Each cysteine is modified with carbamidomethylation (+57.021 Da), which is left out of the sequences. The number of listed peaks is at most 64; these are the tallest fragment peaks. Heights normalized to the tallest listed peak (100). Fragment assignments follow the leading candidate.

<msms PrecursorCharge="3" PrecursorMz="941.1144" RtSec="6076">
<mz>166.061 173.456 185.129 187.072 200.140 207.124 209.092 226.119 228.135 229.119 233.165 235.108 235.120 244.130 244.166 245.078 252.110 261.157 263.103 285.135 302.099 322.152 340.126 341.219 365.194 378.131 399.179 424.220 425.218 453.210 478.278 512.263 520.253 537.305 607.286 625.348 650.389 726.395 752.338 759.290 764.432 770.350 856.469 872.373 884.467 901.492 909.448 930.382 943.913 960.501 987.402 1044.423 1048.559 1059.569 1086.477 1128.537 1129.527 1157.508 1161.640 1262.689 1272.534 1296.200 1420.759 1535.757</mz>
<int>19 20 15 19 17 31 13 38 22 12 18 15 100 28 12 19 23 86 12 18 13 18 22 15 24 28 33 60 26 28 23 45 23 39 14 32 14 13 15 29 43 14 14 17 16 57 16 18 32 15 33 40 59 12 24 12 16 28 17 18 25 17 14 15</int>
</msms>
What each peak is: 261.157 [y2 +NK], 424.220 [y3 +Y], 537.305 [y4 +L], 650.389 [y5 +I], 764.432 [y6 +N], 901.492 [y7 +H], 1048.559 [y8 +F], 1161.640 [y9 +I], 1262.689 [y10 +T], 1420.759 [y12 +GT], 187.072 [b2 +AD], 520.253 [b5 +VPH], 607.286 [b6 +S], 770.350 [b7 +Y], 930.382 [b8 +C], 1044.423 [b9 +N], 1157.508 [b10 +L], 1272.534 [b11 +D], 1086.477 [b19 2+], 244.130 [y2-NH3], 884.467 [y7-NH3], 752.338 [b7-H2O], 200.140 [internal-NL-CO], 207.124 [internal-PH-CO], 228.135 [internal-NL], 229.119 [internal-LD], 235.120 [internal-PH], 245.078 [internal-DE], 252.110 [internal-HN], 285.135 [internal-FH], 302.099 [internal-DEG], 322.152 [internal-PHS], 341.219 [internal-NIL], 365.194 [internal-HNI], 399.179 [internal-FHN], 478.278 [internal-HNIL], 512.263 [internal-IFHN], 759.290 [internal-PHSYCN]
ID: ADVPHSYCNLDEGTTIFHNILYNK, very strong, 99%
PTMs: only the fixed ones
Precursor mass error: +1.3 ppm
Neutral mass: 2820.321 Da
Order not fixed by the main ion series: A1-D2, V3-H5, G13-T14, N23-K24

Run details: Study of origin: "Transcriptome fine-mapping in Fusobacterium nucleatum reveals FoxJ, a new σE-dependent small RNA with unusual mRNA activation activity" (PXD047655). organism=Fusobacterium nucleatum subsp. nucleatum ATCC 23726. Experimental condition: strain: ATCC 23726; material: cells; genome: NZ_CP028109.1. The proteins had been digested by trypsin. Instrument and fragmentation method: Orbitrap Fusion, HCD.